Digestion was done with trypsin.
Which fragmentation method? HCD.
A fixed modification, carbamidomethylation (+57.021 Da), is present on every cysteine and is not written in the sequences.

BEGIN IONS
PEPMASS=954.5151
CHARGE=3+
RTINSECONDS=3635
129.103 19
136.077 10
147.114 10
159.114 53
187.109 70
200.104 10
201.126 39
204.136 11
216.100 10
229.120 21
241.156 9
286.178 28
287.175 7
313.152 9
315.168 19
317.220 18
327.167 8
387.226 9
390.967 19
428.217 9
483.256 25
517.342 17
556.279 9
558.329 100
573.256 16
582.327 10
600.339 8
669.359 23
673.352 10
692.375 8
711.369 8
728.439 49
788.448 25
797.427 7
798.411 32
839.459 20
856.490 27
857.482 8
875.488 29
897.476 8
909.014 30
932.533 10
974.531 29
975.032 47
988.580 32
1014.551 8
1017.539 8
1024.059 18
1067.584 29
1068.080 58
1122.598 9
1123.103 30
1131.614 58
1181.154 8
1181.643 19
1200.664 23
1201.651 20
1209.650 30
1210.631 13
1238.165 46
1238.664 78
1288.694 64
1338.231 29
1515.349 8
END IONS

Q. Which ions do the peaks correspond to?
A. 129.103 [y1-H2O] | 147.114 [y1] | 159.114 [y3(2+)] | 187.109 [b2] | 201.126 [int. VT] | 204.136 [y2] | 216.100 [int. QS] | 286.178 [b3] | 315.168 [int. VQS] | 317.220 [y3] | 387.226 [b4] | 483.256 [b6-H2O] | 517.342 [y5] | 582.327 [b7-H2O] | 600.339 [b7] | 673.352 [b14(2+)] | 711.369 [b8-NH3] | 788.448 [y8] | 797.427 [b9-H2O] | 798.411 [b9-NH3] | 857.482 [y9-H2O] | 875.488 [y9] | 897.476 [b10-NH3] | 909.014 [y18(2+)] | 974.531 [y19(2+)] | 975.032 [y19(2+) iso1] | 988.580 [y10] | 1024.059 [y20(2+)] | 1067.584 [y21(2+)] | 1068.080 [y21(2+) iso1] | 1122.598 [y22-H2O(2+)] | 1123.103 [y22-NH3(2+)] | 1131.614 [y22(2+)] | 1181.154 [y23(2+)] | 1200.664 [y12-H2O] | 1201.651 [y12-NH3] | 1209.650 [y24(2+)] | 1238.165 [y25(2+)] | 1238.664 [y25(2+) iso1] | 1288.694 [y26(2+)] | 1338.231 [y27(2+)]

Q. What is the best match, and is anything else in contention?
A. SVVTGGVQSVMGSRLGQMVLSGVDTVLGK - confident

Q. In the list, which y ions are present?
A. y1, y2, y3, y5, y8, y9, y10, y18, y19, y20, y21, y22, y23, y24, y25, y26 and y27.